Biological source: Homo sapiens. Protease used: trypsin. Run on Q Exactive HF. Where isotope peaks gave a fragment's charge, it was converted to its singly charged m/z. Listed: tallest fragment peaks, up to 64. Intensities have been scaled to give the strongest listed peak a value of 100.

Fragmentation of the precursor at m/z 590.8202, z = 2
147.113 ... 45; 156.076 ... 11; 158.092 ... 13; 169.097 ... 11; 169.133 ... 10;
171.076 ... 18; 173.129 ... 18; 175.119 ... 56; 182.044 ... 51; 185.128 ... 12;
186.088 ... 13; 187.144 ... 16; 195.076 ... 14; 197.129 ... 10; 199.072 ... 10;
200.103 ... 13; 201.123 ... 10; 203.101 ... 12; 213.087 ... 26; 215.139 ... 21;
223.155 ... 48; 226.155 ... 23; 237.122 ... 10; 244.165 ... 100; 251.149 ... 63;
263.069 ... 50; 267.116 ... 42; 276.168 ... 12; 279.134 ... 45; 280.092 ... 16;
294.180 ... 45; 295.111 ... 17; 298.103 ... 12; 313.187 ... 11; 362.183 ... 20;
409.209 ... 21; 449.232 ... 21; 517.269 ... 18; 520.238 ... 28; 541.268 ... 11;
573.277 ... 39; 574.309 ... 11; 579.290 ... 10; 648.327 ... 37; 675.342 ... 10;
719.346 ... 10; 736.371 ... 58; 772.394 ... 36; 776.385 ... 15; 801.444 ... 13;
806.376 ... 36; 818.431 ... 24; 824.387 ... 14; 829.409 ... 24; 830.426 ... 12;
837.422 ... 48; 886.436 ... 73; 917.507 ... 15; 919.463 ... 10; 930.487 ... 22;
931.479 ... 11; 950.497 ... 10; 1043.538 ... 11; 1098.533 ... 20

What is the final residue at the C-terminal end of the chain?
The residue is lysine (K).

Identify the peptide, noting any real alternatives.
HLEAQGTSLPK - 99%

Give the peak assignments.
- 147.11: y1
- 223.16: a2
- 226.16: y2-18
- 244.17: y2
- 251.15: b2
- 362.18: b3-18
- 579.29: b5
- 719.35: b7-18
- 801.44: y8
- 806.38: b8-18
- 824.39: b8
- 919.46: b9-18
- 930.49: y9

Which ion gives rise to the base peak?
mz=244.165; ion=y2; description=the last 2 residues (PK), charge 1+

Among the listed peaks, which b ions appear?
b2, b5 and b8.

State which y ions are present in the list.
y1, y2, y8 and y9.